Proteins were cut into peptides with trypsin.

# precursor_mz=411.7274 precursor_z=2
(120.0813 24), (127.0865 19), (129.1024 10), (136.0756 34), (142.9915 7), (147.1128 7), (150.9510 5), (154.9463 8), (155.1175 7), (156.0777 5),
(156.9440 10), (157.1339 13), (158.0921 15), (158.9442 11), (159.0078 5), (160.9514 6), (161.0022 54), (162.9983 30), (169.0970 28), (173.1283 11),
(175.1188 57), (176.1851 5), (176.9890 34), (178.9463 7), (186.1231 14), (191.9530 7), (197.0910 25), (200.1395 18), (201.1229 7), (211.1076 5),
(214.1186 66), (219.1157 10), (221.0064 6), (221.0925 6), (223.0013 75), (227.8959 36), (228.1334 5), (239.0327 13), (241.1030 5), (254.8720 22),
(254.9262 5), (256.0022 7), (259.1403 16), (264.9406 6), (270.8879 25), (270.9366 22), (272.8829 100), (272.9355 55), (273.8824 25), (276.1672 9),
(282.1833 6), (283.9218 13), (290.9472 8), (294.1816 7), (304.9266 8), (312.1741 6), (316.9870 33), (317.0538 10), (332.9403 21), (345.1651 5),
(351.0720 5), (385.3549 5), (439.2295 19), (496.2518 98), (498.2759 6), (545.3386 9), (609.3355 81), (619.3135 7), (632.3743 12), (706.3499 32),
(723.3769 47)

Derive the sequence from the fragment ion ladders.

The neutral mass calculated from the precursor m/z 411.7274 and charge 2+ is 821.440 Da.

y series, read from the C-terminus, beginning at water plus a proton (19.018):
y1 175.1188: +156.1010 = R
y2 276.1672: +101.0484 = T
y3 439.2295: +163.0623 = Y
y4 496.2518: +57.0223 = G
y5 609.3355: +113.0837 = L/I
y6 723.3769: +114.0414 = N
Difference between MH+ and the last y ion: 99.07 = V

Result: VNIGYTR, 821.440 Da (calculated). Caveat: nothing in these steps tells L from I.

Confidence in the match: very high, 99%
Assigned peaks: 175.1188 -> y(1), 276.1672 -> y(2), 439.2295 -> y(3), 496.2518 -> y(4), 609.3355 -> y(5), 723.3769 -> y(6), 214.1186 -> b(2), 158.0921 -> y(1)-17, 259.1403 -> y(2)-17, 706.3499 -> y(6)-17, 197.0910 -> b(2)-17, 186.1231 -> a(2), 136.0756 -> imm(Y)